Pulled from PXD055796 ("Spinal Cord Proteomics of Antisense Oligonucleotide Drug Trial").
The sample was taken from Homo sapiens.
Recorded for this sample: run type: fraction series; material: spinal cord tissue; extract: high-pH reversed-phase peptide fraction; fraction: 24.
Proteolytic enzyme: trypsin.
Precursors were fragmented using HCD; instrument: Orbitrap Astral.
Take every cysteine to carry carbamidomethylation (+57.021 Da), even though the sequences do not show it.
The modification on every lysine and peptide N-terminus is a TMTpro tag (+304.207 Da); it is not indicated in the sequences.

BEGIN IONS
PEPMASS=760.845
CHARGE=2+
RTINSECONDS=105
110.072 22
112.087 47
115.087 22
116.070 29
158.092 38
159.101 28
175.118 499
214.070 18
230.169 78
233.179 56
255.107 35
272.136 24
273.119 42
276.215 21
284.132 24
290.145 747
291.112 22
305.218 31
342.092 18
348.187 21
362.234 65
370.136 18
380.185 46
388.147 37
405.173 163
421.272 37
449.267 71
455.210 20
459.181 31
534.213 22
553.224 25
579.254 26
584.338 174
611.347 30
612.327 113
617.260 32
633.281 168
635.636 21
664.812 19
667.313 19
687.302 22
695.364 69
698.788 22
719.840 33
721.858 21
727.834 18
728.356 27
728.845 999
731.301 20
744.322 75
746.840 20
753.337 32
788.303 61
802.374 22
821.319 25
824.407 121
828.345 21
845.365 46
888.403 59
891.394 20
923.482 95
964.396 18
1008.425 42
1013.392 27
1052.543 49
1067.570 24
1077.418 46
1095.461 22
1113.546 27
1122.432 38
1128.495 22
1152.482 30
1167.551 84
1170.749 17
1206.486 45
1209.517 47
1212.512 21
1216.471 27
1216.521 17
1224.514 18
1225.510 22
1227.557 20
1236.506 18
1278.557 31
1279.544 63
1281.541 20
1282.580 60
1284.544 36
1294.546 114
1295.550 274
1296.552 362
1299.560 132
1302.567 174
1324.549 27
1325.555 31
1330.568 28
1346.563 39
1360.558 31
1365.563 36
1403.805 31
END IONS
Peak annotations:
y1 175.118
y2 290.145
y3 405.173
y4 534.213
y5 633.281
b1 362.234
b2 449.267
b3 612.327
b5 888.403
b9 1346.563
y1-NH3 158.092
y2-H2O 272.136
y2-NH3 273.119
y3-NH3 388.147
y6-H2O 744.322
y7-CH4SO 845.365
y8-CH4SO 1008.425
y9-CH4SO 1095.461
b4-CH4SO 695.364
b5-CH4SO 824.407
b8-CH4SO 1167.551
a2 421.272
a3 584.338
parent-CH4SO++ 728.845
imm(R-NH3) 112.087
Proposed sequence: GSYM[+15.9949]EVEDN[+0.9840]R (99%)
Elemental formula: C56[13C]7H98N14[15N]2O25S | Monoisotopic mass: 1519.6785 Da | Intensity explained: 55% | Backbone bonds with an ion: 8 of 9 | Organism: Homo sapiens | Measured neutral mass: 1519.675 Da | Order not shown by the fragments: M4-E5